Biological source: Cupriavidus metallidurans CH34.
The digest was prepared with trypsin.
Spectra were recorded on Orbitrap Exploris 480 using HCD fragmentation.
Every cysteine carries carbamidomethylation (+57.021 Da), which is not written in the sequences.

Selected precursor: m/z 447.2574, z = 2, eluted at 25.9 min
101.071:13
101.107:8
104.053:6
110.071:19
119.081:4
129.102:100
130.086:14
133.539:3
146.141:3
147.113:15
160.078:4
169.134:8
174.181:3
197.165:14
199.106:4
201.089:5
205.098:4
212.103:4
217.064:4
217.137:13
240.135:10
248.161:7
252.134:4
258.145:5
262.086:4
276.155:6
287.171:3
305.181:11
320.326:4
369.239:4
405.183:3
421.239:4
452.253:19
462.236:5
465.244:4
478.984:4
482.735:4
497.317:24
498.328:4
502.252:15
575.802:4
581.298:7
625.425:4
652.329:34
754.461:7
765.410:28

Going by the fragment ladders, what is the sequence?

Neutral mass 892.500 Da (precursor m/z 447.2574, 2+).

y series (read from the C-terminus; start 19.018, water plus a proton):
y1 147.113: +128.095 = K
y2 248.161: +101.048 = T
y3 305.181: +57.020 = G
y4 452.253: +147.072 = F
y5 581.298: +129.045 = E
y6 652.329: +71.031 = A
y7 765.410: +113.081 = L/I
The gap from the last y ion to the whole peptide (MH+) is 128.10, which corresponds to K

The peptide that matches is KIAEFGTK, with a calculated mass of 892.502 Da. These steps cannot tell L from I.

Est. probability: 0.99
Explained peaks:
y1-H2O: 129.102
y6: 652.329
y7: 765.410
y4: 452.253
y1: 147.113
y1-NH3: 130.086
y3: 305.181
a1: 101.107
y5: 581.298
y2: 248.161
y3-H2O: 287.171